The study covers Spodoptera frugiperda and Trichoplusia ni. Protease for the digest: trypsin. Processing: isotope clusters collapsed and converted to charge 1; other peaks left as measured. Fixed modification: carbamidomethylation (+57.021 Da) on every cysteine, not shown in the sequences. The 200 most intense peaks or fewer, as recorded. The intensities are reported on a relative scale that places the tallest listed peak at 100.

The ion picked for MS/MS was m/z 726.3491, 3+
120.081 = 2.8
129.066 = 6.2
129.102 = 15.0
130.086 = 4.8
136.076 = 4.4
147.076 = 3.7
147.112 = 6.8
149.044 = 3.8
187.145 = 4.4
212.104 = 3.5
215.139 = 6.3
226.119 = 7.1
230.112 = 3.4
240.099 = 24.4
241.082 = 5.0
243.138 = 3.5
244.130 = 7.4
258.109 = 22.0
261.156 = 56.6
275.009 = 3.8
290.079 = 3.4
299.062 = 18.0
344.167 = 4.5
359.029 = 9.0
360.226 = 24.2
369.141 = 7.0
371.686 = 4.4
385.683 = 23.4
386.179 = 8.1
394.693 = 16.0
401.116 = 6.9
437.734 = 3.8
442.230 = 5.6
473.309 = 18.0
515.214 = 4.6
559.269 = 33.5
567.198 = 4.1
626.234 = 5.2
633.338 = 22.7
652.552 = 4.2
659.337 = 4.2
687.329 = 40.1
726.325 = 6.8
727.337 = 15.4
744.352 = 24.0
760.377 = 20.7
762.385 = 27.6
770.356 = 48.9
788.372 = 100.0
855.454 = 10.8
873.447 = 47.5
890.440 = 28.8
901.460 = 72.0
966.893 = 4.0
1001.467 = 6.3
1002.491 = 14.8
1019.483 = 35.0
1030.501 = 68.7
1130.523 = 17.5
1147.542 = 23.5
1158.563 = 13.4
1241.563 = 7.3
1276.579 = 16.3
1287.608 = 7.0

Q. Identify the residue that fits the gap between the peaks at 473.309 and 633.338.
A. The gap equals 160.029 and corresponds to cysteine (C) with carbamidomethylation, which has a residue mass of 160.031.

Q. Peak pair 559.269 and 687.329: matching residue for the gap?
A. The two peaks differ by 128.060; this matches glutamine (Q), residue mass 128.059.

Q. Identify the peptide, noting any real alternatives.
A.
* CRLEQTLEQEQECLVNK (prob. 99%)

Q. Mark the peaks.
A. 129.102 -> y1-H2O | 130.086 -> y1-NH3 | 147.112 -> y1 | 187.145 -> internal TL-CO | 212.104 -> internal QT-H2O | 215.139 -> internal TL | 230.112 -> internal QT | 240.099 -> internal EQ-H2O | 244.130 -> y2-NH3 | 258.109 -> internal EQ | 261.156 -> y2 | 290.079 -> internal EC | 344.167 -> b5 2+ | 360.226 -> y3 | 385.683 -> b6-H2O 2+ | 386.179 -> b6-NH3 2+ | 394.693 -> b6 2+ | 442.230 -> b7-H2O 2+ | 473.309 -> y4 | 515.214 -> internal EQEQ | 559.269 -> b4 | 633.338 -> y5 | 687.329 -> b5 | 760.377 -> a6 | 762.385 -> y6 | 770.356 -> b6-H2O | 788.372 -> b6 | 890.440 -> y7 | 901.460 -> b7 | 1001.467 -> y8-H2O | 1019.483 -> y8 | 1030.501 -> b8 | 1130.523 -> y9-NH3 | 1147.542 -> y9 | 1158.563 -> b9 | 1276.579 -> y10 | 1287.608 -> b10

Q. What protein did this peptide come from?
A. Coiled-coil domain-containing protein 6 isoform X1 (LOC118282320, A0A2H1V6X2, Spodoptera frugiperda), residues 138 to 154; number of other genes with the same peptide: 1.

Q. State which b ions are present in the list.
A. b4, b5, b6, b7, b8, b9 and b10.